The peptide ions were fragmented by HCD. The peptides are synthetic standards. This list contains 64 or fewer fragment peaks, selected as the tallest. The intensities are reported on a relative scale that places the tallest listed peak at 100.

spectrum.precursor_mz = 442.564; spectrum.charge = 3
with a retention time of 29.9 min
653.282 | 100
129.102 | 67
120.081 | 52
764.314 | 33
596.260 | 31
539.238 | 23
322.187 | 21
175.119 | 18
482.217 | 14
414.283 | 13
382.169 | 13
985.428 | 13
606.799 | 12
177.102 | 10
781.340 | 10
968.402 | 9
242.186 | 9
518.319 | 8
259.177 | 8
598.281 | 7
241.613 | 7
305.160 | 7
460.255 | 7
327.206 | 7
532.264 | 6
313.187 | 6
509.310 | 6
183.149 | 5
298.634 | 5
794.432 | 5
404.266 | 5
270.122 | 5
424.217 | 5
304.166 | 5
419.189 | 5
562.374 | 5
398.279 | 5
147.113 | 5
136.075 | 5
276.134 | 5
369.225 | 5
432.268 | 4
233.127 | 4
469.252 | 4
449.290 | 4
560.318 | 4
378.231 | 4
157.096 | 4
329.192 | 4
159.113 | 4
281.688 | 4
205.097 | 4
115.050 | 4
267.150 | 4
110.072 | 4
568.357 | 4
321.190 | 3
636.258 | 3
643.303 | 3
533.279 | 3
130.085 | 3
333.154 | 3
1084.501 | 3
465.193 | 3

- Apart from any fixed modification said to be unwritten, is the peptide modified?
  Yes. To be listed: carbamidomethylation on C10.

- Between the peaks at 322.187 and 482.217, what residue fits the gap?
  For a gap of 160.030, the match is cysteine (C) with carbamidomethylation, with residue mass 160.031.

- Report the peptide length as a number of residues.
  Its length is 12 residues.

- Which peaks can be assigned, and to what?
  m/z 175.119: y1 +R
m/z 322.187: y2 +F
m/z 482.217: y3 +C(cam)
m/z 241.613: y3^2
m/z 539.238: y4 +G
m/z 270.122: y4^2
m/z 596.260: y5 +G
m/z 298.634: y5^2
m/z 653.282: y6 +G
m/z 781.340: y7 +Q
m/z 985.428: y9 +GF
m/z 1084.501: y10 +V
m/z 606.799: y11^2 +K
m/z 242.186: b2 +LK
m/z 398.279: b4 +VG
m/z 305.160: y2-NH3
m/z 465.193: y3-NH3
m/z 636.258: y6-NH3
m/z 764.314: y7-NH3
m/z 968.402: y9-NH3
m/z 598.281: y11-NH3^2
m/z 115.050: int. GG
m/z 129.102: int. VG-CO
m/z 157.096: int. VG
m/z 177.102: int. GF-CO
m/z 205.097: int. GF
m/z 276.134: int. FQ
m/z 304.166: int. VGF
m/z 333.154: int. GFQ
m/z 120.081: imm. F

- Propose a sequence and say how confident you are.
  LKVGFQGGGC(cam)FR
Certainty: 0.99